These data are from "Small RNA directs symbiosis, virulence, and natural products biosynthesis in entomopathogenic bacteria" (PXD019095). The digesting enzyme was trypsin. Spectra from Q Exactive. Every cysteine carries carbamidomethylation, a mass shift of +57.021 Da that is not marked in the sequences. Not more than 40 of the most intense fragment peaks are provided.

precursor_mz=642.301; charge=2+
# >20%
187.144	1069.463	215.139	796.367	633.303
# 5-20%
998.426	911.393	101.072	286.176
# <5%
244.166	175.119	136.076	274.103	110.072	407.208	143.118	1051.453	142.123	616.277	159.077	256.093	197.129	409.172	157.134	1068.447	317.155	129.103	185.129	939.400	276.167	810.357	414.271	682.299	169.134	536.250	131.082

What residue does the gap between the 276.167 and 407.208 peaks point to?
Peak-to-peak difference 131.041; matches methionine (M), residue mass 131.040.

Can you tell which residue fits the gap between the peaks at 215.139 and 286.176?
Subtraction gives 71.037, which matches the residue mass of alanine (A) (71.037).

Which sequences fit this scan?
{"TIASDYPEMTR": "secure, 99%"}

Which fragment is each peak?
* 131.082 = internal AS-CO
* 136.076 = immonium Y
* 157.134 = internal IA-CO
* 159.077 = internal AS
* 175.119 = y1
* 185.129 = internal IA
* 187.144 = a2
* 197.129 = b2-H2O
* 215.139 = b2
* 256.093 = internal ASD-H2O
* 274.103 = internal ASD
* 276.167 = y2
* 286.176 = b3
* 317.155 = y5²⁺
* 407.208 = y3
* 536.250 = y4
* 616.277 = y5-NH3
* 633.303 = y5
* 796.367 = y6
* 911.393 = y7
* 998.426 = y8
* 1051.453 = y9-H2O
* 1069.463 = y9

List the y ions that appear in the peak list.
y1, y2, y3, y4, y5, y6, y7, y8 and y9.